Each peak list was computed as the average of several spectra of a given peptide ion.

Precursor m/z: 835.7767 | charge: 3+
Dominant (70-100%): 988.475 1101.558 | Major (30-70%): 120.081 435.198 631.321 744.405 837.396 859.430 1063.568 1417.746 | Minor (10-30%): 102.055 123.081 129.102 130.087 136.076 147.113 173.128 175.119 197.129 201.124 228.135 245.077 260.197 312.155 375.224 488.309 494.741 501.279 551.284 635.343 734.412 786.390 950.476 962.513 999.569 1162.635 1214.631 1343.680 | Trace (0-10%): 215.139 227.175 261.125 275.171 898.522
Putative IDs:
1) RYDPVIDELLEVTDLVM[Oxidation]LDLK, near certain, 99%
Modified residues: oxidation on M17
Formula: C112H185N25O37S
Backbone bonds with an ion: 16 of 20
Order not shown by the fragments: R1-D3, P4-V5, D14-L15
Peak assignments: 102.055 [Imm-E]; 129.102 [y1-H2O]; 130.087 [y1-NH3]; 136.076 [Imm-Y]; 147.113 [y1]; 173.128 [int. VT-CO]; 197.129 [int. PV]; 201.124 [int. VT]; 227.175 [int. LL]; 245.077 [int. DE]; 260.197 [y2]; 261.125 [int. M[Oxidation]L]; 312.155 [int. DPV]; 375.224 [y3]; 435.198 [b3]; 488.309 [y4]; 494.741 [b8++]; 551.284 [b9++]; 631.321 [b5]; 635.343 [y5]; 734.412 [y6]; 744.405 [b6]; 859.430 [b7]; 898.522 [y8-CH4SO]; 962.513 [y8]; 988.475 [b8]; 999.569 [y9-CH4SO]; 1063.568 [y9]; 1101.558 [b9]; 1162.635 [y10]; 1214.631 [b10]; 1343.680 [b11]

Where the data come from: The biological material was derived from Escherichia coli. Frag. method: HCD.